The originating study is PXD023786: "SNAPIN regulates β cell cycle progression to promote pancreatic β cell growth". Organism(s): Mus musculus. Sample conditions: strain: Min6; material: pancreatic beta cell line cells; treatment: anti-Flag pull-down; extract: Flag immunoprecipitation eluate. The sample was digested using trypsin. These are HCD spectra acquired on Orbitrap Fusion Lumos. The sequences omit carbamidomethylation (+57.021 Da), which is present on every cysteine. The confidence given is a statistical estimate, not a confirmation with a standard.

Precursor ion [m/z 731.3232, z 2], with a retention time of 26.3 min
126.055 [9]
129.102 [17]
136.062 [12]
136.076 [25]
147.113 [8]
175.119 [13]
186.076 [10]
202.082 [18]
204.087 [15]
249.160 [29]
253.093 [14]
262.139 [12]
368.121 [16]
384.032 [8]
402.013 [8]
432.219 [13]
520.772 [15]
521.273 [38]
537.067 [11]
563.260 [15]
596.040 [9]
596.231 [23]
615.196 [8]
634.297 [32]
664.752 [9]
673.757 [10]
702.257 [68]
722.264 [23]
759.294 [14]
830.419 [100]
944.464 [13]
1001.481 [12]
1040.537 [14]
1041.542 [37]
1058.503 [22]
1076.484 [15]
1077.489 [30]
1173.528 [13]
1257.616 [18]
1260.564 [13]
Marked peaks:
175.119: y1+ +R
432.219: y3+ +QE
563.260: y4+ +M
634.297: y5+ +A
830.419: y7+ +PV
944.464: y8+ +N
1001.481: y9+ +G
1058.503: y10+ +G
1173.528: y11+ +D
1260.564: y12+ +S
202.082: b2+ +SN
615.196: b7-NH3+
Best candidate: SNSDGGNPVAMQER
Assignment confidence: almost certain
Not ruled out: none close
Chemical formula: C56H92N20O24S
Monoisotopic mass: 1460.6314 Da
Mass error: +0.3 ppm
Intensity explained: 35%
Source protein: Protein phosphatase 1B (Ppm1b, Q99NF7)
Residues: 439-452
Neutral mass: 1460.632 Da